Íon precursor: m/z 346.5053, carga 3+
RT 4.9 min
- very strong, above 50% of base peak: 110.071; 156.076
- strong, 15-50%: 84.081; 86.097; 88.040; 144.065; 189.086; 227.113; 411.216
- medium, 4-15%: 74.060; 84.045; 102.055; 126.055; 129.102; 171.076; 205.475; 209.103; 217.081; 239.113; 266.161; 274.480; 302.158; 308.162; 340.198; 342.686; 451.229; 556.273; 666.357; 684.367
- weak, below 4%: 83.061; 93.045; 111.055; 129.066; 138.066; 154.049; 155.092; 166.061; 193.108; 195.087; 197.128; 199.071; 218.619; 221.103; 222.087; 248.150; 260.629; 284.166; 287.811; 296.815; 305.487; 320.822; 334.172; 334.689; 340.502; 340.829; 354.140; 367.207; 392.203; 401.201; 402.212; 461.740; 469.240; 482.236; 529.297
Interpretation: DTHKSEIAH - 99%
Modifications: none; Monoisotopic mass: 1036.4938 Da; Precursor mass error: +0.3 ppm; Intensity explained: 79%; Backbone bonds with an ion: 8 of 8; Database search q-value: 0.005; Species: Bos taurus; Neutral mass: 1036.494 Da; Peptide ends: one end was not made by the enzyme; Order taken from the database: none
Peak annotations:
- 74.06: Imm-T
- 84.05: Imm-E-H2O
- 84.08: Imm-K-NH3
- 86.10: Imm-L/I
- 88.04: a1
- 102.06: Imm-E
- 110.07: Imm-H
- 138.07: y1-H2O
- 156.08: y1
- 189.09: a2
- 199.07: b2-H2O
- 209.10: y2-H2O
- 217.08: b2
- 221.10: int(TH-H2O)
- 227.11: y2
- 239.11: int(TH)
- 266.16: int(HK)
- 274.48: y7+++
- 308.16: y8+++
- 334.17: y6-NH3++
- 340.20: y3
- 340.50: prec-H2O+++
- 340.83: prec-NH3+++
- 342.69: y6++
- 354.14: b3
- 367.21: int(THK)
- 401.20: int(SEIA)
- 402.21: y7-H2O++
- 411.22: y7++
- 451.23: y4-H2O
- 461.74: y8++
- 469.24: y4
- 482.24: b4
- 556.27: y5
- 666.36: y6-H2O
- 684.37: y6

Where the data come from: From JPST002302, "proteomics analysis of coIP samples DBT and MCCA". The sample was prepared from Mus musculus. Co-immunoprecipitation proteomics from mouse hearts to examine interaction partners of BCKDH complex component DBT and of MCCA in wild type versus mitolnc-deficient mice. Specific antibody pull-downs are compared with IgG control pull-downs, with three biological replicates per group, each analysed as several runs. Sample conditions: genotype: wild type; treatment: IgG control pull-down. Digestion: trypsin. Instrument: Q Exactive, HCD.